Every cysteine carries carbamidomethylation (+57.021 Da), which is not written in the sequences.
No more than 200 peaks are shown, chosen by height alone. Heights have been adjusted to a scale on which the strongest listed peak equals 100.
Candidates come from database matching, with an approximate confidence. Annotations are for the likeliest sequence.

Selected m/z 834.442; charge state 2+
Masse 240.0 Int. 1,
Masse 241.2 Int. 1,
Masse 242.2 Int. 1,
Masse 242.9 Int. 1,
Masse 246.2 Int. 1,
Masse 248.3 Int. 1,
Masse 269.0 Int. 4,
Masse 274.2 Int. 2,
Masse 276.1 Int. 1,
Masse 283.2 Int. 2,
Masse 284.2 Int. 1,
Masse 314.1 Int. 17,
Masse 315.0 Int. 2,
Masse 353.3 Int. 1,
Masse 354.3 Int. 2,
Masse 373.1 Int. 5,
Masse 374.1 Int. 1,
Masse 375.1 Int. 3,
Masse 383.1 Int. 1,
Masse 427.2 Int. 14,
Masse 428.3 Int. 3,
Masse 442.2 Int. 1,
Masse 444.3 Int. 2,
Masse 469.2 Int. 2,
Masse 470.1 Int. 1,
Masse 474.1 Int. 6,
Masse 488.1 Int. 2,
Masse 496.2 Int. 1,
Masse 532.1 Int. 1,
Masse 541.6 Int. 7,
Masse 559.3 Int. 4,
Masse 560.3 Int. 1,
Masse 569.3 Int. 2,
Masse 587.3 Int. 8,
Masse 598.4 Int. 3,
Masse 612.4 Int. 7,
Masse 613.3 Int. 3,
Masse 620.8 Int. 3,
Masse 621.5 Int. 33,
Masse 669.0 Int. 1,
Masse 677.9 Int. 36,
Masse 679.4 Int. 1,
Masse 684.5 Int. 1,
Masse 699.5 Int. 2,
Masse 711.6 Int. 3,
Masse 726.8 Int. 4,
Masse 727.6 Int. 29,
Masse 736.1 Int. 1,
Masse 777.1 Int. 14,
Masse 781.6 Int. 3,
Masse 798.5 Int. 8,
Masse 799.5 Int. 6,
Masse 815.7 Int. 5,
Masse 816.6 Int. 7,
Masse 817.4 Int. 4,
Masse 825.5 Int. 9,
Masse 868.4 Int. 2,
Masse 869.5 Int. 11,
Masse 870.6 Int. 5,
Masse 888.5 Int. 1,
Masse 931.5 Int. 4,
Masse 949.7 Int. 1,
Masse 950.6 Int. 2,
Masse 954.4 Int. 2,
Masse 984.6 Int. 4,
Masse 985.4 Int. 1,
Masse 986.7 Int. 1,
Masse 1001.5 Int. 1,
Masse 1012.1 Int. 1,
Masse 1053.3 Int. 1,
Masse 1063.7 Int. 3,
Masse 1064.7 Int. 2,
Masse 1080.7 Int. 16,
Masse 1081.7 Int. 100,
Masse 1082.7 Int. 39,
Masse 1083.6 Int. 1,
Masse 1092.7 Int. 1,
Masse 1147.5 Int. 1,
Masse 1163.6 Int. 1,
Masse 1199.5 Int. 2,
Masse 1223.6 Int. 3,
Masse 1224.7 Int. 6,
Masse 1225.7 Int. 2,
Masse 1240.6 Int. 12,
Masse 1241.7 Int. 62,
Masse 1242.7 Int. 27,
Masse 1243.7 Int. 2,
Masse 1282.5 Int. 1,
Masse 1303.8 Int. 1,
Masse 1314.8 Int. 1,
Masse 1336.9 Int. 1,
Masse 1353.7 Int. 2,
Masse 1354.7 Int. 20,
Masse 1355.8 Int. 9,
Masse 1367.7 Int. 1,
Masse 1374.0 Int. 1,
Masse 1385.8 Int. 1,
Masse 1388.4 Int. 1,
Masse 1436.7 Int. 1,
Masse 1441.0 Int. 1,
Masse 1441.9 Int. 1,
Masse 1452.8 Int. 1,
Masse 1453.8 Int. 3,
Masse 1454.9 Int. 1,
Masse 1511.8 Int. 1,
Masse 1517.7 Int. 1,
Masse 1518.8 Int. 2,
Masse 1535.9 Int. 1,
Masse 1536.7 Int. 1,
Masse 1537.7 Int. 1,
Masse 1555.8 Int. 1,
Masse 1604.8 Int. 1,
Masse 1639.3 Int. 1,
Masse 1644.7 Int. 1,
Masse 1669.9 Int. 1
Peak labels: 354.3 is y3 +AK(+4)K(+4), 469.2 is y4 +D, 598.4 is y5 +E, 711.6 is y6 +L, 798.5 is y7 +S, 869.5 is y8 +A, 984.6 is y9 +D, 1081.7 is y10 +P, 541.6 is y10++, 1241.7 is y11 +C, 621.5 is y11++, 1354.7 is y12 +I, 677.9 is y12++, 1453.8 is y13 +V, 727.6 is y13++, 777.1 is y14++ +V, 314.1 is b3 +DVV, 427.2 is b4 +I, 587.3 is b5 +C, 1199.5 is b11, 1063.7 is y10-H2O, 1223.6 is y11-H2O, 1224.7 is y11-NH3, 612.4 is y11-H2O++, 559.3 is a5, 825.5 is parent-H2O++, 428.3 is b4 isotope, 1064.7 is y10-H2O isotope, 1082.7 is y10 isotope, 1225.7 is y11-NH3 isotope, 1242.7 is y11 isotope, 1355.8 is y12 isotope, 1454.9 is y13 isotope
Best match: DVVICPDASLEDAK(+4)K(+4) (99%)
Modified residues: a SILAC label on K14 and a SILAC label on K15
Monoisotopic mass: 1666.8688 Da
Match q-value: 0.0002
Stretches of unproven order: A13-K15

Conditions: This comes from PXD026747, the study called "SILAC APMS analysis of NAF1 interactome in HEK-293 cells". Species: Homo sapiens. Affinity purification of GFP-tagged H/ACA RNP proteins (NAF1, NHP2, GAR1) from inducible HEK293 cells with SILAC labelling against control cells without the tagged protein. The aim is to map the interactome and the assembly intermediates of box H/ACA RNPs. Experimental condition: strain: Flp-In T-REx 293; material: cells; time: 3 h induction. Enzyme used for proteolysis: trypsin. Acquired on LTQ Orbitrap Elite. The fragment scans are low resolution (about ±0.5 m/z).